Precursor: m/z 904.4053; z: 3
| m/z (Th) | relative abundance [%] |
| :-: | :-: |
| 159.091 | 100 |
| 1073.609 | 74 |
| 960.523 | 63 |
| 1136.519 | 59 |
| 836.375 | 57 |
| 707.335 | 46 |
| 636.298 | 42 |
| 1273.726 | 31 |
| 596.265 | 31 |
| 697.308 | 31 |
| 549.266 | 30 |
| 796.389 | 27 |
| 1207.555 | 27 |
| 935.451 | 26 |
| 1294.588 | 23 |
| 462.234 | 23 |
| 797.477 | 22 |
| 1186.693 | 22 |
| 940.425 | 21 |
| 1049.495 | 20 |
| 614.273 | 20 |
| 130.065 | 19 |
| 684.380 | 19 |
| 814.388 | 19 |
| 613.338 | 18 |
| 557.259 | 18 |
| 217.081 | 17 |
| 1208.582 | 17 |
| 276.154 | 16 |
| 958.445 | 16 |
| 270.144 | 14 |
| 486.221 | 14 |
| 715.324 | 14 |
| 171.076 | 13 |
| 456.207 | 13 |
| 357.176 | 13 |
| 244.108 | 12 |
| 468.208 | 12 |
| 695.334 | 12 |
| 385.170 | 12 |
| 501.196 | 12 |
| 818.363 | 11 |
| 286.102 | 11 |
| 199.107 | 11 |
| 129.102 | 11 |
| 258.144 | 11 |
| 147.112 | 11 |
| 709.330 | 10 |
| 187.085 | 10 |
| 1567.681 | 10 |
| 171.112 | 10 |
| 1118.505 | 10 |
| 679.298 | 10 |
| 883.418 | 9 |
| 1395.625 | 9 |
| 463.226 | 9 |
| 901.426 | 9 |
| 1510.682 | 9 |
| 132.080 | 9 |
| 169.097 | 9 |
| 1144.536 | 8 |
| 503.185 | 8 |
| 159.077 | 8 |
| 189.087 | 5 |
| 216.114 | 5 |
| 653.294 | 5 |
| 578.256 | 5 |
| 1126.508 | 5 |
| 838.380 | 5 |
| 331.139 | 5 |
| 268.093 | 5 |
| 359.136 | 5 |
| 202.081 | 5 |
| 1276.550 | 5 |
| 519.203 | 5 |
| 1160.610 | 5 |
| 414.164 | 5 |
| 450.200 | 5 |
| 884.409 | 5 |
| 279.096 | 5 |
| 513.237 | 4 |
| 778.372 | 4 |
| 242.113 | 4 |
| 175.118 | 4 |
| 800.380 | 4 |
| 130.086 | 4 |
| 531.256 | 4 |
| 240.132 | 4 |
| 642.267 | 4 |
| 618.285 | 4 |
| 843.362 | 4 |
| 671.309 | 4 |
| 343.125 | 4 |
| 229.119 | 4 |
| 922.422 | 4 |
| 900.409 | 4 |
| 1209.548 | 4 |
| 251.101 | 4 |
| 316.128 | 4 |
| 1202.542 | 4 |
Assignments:
129.10: y1-H2O
130.09: y1-NH3
147.11: y1
159.08: int. AS
159.09: imm(W)
169.10: int. PA
171.08: int. TS-H2O
171.11: a2
189.09: int. TS
199.11: b2
202.08: int. SN
216.11: int. GW-CO
217.08: int. SE
229.12: int. VE
244.11: int. GW
258.14: y2-H2O
270.14: b3
276.15: y2
316.13: int. WE
331.14: int. SGW
357.18: b4
359.14: int. WGD
385.17: int. PASE
456.21: int. PASEA
462.23: y3
468.21: b5-H2O
486.22: b5
531.26: y4-H2O
549.27: y4
557.26: b6
596.27: b7-H2O
614.27: b7
618.29: y5-H2O
636.30: y5
697.31: b8-H2O
707.34: y6
715.32: b8
796.39: b9-H2O
814.39: b9
818.36: y7-H2O
836.38: y7
883.42: b10-H2O
901.43: b10
935.45: y8
940.43: b11-H2O
958.45: b11
1049.50: y9
1118.51: y10-H2O
1126.51: b12-H2O
1136.52: y10
1144.54: b12
1207.56: y11
1294.59: y12
1395.63: y13
1567.68: y15
Best candidate: TPASEAGTVSGWGDTSASNVEASSWEK (99%)
Mods: none; Elemental formula: C114H171N31O46; Mass error: -2.0 ppm; Bonds covered: 24 of 26; Observed mass: 2710.194 Da

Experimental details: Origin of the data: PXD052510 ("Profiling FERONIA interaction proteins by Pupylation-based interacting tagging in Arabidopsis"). Sample organism: Arabidopsis thaliana. Conditions of this sample: strain: Col-0; extract: anti-FLAG immunoprecipitation of pupylated proteins. The enzyme used for digestion was trypsin. Mass spectrometer Orbitrap Fusion Lumos, fragmentation HCD.